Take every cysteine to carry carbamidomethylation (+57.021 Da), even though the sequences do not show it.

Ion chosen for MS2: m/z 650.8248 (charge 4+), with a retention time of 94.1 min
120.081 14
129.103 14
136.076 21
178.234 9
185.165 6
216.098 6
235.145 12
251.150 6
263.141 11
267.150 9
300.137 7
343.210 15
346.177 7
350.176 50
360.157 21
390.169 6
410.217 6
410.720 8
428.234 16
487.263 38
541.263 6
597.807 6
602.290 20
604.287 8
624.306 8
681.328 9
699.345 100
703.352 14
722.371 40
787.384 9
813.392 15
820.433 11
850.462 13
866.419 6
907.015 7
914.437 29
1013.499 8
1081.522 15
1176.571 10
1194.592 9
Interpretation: FFKPAMPFDLMVYVTNPDGSPAR (confident)
Precursor mass error: +3.7 ppm
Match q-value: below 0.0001
Protein: Complement C3 (C3, Q2UVX4)
Protein positions: 362-384
Protein's organism: Bos taurus
Fragment annotation: y3 = 343.210, y5 = 487.263, y6 = 602.290, y7 = 699.345, y7^2 = 350.176, y8 = 813.392, y9 = 914.437, y10 = 1013.499, y11 = 1176.571, b6 = 722.371, b7^2 = 410.217, b9 = 1081.522, b9^2 = 541.263, b10^2 = 597.807, y7-H2O = 681.328, a2 = 267.150, int. TN = 216.098, int. VY-CO = 235.145, int. VY = 263.141, int. PAM = 300.137, int. PFD = 360.157, int. KPAM = 428.234, int. PFDLMV = 703.352, F immonium = 120.081, Y immonium = 136.076

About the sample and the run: Origin (species): Mus musculus. Pelleted small EVs lysed in 2% SDS, BCA quantified, trypsin digested overnight; nanoLC-MS/MS on Orbitrap Fusion Lumos in data-dependent mode; MaxQuant/Andromeda search against mouse SwissProt, label-free with match between runs. The proteins were cleaved with trypsin. Acquisition details: instrument Orbitrap Fusion Lumos, fragmentation HCD.